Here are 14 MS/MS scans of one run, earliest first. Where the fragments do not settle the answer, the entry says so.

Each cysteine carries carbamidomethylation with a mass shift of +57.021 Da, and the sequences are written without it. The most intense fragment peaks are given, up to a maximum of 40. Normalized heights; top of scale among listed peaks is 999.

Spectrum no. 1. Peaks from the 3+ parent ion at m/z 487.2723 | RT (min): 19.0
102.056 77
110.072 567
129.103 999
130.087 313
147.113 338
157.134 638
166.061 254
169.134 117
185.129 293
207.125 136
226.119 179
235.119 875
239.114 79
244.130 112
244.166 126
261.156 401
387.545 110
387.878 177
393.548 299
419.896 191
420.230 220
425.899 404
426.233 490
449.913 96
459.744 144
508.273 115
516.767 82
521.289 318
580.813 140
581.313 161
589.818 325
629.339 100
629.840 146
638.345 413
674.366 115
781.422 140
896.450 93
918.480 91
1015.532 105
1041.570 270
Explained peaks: y1-H2O = 129.103, internal-PH = 235.119, a2 = 157.134, imm(H) = 110.072, y11^3 isotope = 426.233, y11^2 = 638.345, y11^3 = 425.899, y2 = 261.156, y1 = 147.113, y10^2 = 589.818, y9^2 = 521.289, y1-NH3 = 130.087, y10^3 = 393.548, b2 = 185.129, y9 = 1041.570, y10-H2O^2 isotope = 581.313, y11-H2O^2 isotope = 629.840, y10-H2O^2 = 580.813, internal-PH-CO = 207.125, y4^2 = 244.130, y11-H2O^2 = 629.339, internal-HT = 239.114, imm(E) = 102.056
Peptide call: IAPHTVRPTPENK, probability 99%
PTMs: none | Formula: C64H106N20O19

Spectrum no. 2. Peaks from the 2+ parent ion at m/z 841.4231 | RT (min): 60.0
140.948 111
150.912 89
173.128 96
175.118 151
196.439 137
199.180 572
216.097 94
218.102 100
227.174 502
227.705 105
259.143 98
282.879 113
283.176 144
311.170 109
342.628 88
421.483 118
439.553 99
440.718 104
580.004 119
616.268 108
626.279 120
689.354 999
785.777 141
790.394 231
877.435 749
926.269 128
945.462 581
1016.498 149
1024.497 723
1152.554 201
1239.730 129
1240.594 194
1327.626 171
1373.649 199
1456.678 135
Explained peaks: y7 = 689.354, y9 = 877.435, y10 = 1024.497, a2 = 199.180, b2 = 227.174, y8 = 790.394, y11 = 1152.554, y1 = 175.118, internal-SQ = 216.097
Peptide call: LLESSQFSTPGSSSVR, probability 90%
PTMs: none | Formula: C71H116N20O27

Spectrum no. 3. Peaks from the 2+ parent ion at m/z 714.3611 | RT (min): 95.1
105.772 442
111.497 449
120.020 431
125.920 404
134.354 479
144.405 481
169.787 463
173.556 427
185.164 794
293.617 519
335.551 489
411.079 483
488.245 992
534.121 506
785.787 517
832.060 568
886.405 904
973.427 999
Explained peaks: y8 = 973.427, y4 = 488.245, y7 = 886.405, a2 = 185.164
Peptide call: VIEISPWDPESR, probability 90%
PTMs: none | Formula: C64H98N16O21

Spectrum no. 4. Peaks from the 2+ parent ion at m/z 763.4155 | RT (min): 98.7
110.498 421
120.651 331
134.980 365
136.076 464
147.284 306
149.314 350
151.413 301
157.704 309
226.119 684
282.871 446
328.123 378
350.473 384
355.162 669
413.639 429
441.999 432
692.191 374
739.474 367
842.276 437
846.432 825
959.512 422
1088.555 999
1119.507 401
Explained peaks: y10 = 1088.555, y8 = 846.432, internal-PQE = 355.162, y9 = 959.512
Peptide call: VLPQELAVDLDASR, probability 60%

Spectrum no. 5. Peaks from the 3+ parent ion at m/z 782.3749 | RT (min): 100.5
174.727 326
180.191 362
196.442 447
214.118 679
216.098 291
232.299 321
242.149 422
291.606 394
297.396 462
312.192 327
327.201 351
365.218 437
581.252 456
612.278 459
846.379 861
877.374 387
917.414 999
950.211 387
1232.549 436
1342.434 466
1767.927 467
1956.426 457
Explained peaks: y8 = 917.414, y7 = 846.379, y5 = 612.278, y3 = 365.218, b3 = 312.192
Peptide call: LPTLSVSASSGGENQASFSCFAK, probability 60%

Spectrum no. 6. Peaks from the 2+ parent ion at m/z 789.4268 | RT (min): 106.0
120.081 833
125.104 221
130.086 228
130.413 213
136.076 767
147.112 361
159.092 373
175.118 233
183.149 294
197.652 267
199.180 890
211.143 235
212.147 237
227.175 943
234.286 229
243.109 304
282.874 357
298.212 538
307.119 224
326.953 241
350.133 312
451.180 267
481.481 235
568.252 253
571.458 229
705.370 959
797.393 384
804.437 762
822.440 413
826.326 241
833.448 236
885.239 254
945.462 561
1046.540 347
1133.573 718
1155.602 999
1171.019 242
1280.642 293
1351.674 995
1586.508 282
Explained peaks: y12 = 1351.674, y6 = 705.370, b2 = 227.175, a2 = 199.180, imm(F) = 120.081, y7 = 804.437, y10 = 1133.573, b3 = 298.212, y9 = 1046.540, internal-NQ = 243.109, y11 = 1280.642, y1 = 175.118
Peptide call: IIAFSNQVSQALMR, probability 99%
PTMs: none | Formula: C69H116N20O20S

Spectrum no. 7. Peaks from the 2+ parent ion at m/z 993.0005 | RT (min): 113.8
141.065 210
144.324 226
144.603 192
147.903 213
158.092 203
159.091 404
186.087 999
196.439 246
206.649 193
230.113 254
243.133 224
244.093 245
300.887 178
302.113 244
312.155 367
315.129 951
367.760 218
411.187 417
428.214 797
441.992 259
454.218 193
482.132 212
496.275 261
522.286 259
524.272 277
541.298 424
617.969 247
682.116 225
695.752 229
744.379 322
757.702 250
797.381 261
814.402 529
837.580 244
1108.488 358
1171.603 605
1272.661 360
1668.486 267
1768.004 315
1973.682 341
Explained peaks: b2 = 186.087, b3 = 315.129, b4 = 428.214, b11 = 1171.603, y7 = 814.402, b5 = 541.298, b4-NH3 = 411.187, imm(W) = 159.091, internal-PVD = 312.155, b5-NH3 = 524.272, y7-NH3 = 797.381, internal-NE = 244.093, internal-DW = 302.113, internal-EL = 243.133, a2 = 158.092
Peptide call: ANELLQESGKTPVDWNAL, probability 90%
PTMs: none | Formula: C87H137N23O30

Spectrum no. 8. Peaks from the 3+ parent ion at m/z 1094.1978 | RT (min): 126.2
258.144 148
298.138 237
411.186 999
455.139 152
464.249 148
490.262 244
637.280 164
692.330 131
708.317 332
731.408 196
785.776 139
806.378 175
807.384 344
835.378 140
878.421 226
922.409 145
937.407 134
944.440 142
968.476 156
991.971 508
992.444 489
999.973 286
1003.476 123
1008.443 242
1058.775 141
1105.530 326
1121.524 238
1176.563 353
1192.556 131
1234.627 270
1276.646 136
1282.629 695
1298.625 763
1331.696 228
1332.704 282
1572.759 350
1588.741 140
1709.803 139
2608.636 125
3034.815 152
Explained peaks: internal-PPTD = 411.186, b11 = 1298.625, y19^2 = 991.971, y9 = 992.444, y11 = 1176.563, y15 = 1572.759, y10 = 1105.530, b11-CH4SO = 1234.627, y4 = 490.262, internal-PEA = 298.138, b7 = 731.408, y7 = 806.378, internal-PPTDPE = 637.280, internal-CFM[Oxidation] = 455.139, b4 = 464.249, y2-NH3 = 258.144, y6 = 692.330, b18^2 = 1003.476
Peptide call: KYTAPAVCFM[Oxidation]IPPTDPEAVAIADNMASQQK, probability 90%
PTMs: oxidation on M10 | Formula: C143H226N36O46S3

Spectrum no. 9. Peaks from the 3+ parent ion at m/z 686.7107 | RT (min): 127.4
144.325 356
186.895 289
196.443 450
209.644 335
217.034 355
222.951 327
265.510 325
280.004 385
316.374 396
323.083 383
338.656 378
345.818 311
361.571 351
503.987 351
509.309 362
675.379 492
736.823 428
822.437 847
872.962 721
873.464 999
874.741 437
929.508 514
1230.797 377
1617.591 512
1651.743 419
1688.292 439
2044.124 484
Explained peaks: y16^2 isotope = 873.464, y15^2 = 822.437, y16^2 = 872.962, y17^2 = 929.508, y6 = 675.379
Peptide call: ISITEALDRGLVDSITAQR, probability 60%

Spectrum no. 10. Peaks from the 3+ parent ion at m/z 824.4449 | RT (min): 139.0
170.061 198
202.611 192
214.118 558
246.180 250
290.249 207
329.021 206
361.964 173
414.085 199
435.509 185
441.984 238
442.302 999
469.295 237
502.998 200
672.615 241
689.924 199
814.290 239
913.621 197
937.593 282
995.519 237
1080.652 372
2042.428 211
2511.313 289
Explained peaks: y4 = 442.302, b2 = 214.118, y8 = 937.593, y2 = 246.180, y8^2 = 469.295
Peptide call: VNLGVGAYRTDDCLPWVLPVVK, probability 60%

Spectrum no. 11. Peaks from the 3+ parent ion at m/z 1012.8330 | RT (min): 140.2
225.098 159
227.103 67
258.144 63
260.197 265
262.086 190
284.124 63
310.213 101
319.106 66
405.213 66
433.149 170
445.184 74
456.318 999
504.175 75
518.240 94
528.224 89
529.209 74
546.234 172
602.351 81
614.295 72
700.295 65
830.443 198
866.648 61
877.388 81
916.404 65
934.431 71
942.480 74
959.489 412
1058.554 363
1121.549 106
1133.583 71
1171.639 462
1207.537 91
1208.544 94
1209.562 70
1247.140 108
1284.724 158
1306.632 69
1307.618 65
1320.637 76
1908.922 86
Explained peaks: y4 = 456.318, y10 = 1171.639, y8 = 959.489, y9 = 1058.554, y2 = 260.197, y7 = 830.443, b2 = 262.086, b5 = 546.234, b4 = 433.149, y11 = 1284.724, internal-PVL = 310.213, a5 = 518.240, b5-H2O = 528.224, internal-VEDC = 504.175, b5-NH3 = 529.209, internal-CGNI = 445.184, internal-YQI = 405.213, b3 = 319.106
Peptide call: TCGNILDNLKGDCYQILVEDCVPVLK, probability 90%
PTMs: only the fixed ones | Formula: C130H214N34O43S3

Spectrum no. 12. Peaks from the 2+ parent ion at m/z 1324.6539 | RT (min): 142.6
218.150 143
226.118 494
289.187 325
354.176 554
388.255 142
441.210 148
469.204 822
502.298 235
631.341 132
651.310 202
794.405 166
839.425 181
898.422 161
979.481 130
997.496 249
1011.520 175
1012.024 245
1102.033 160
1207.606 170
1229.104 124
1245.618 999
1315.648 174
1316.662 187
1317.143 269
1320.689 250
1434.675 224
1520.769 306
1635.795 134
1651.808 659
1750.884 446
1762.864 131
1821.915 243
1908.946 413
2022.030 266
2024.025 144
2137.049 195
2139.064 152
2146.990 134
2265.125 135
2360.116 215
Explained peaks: y25^2 = 1245.618, b16 = 1520.769, y18-NH3 = 1821.915, precursor-H2O^2 = 1315.648, y22 = 2265.125, y16-H2O = 1635.795, b26-NH3^2 = 1229.104
Peptide call: ASAGPPTEVQGLQGRASAGPPTEEQGR, probability 60%

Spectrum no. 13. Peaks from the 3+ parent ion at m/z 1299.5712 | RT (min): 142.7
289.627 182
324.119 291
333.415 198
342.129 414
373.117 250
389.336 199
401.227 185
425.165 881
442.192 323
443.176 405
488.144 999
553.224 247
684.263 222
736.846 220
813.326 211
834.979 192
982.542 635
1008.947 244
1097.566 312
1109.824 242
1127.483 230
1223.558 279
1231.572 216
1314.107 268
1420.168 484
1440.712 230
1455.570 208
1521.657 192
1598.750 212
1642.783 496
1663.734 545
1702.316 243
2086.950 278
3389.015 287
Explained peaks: internal-PCDD = 488.144, b4-H2O = 425.165, y9 = 982.542, y30^2 = 1663.734, y15 = 1642.783, y26^2 = 1420.168, b3 = 342.129, b4 = 443.176, y10 = 1097.566, b3-H2O = 324.119, y19 = 2086.950, internal-PCD = 373.117, b5-H2O = 553.224, y13 = 1440.712, internal-PCDDPV = 684.263
Peptide call: [Gln->pyro-Glu]-QTETQPCDDPVQAELDDETVSDEDVDAGFRGLFSK, probability 90%
PTMs: cyclisation to pyroglutamate on the N-terminus | Formula: C163H246N42O67S

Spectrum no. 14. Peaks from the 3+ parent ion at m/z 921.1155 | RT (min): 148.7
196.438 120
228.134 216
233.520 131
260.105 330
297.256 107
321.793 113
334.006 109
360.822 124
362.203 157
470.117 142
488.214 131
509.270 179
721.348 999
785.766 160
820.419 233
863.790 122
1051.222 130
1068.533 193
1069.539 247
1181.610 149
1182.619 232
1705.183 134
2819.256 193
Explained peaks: y6 = 721.348, internal-MQ = 260.105, y9 isotope = 1069.539, y7 = 820.419, b2 = 228.134, y9 = 1068.533, y4 = 509.270, y3 = 362.203, y10 = 1181.610, internal-PDFQ = 488.214
Peptide call: NLGNSCYLNSVMQVLFTVPDFQSK, probability 90%
PTMs: only the fixed ones | Formula: C122H189N31O38S2

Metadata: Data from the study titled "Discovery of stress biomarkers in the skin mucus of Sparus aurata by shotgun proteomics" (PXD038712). The analysed material came from Sparus aurata. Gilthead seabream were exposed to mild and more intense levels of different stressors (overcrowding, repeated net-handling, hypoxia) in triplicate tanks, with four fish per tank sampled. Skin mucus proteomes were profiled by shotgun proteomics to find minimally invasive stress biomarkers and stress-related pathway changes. Conditions of this sample: material: skin mucus; treatment: hypoxia. Enzyme used for proteolysis: trypsin. Note that the instrument was Q Exactive.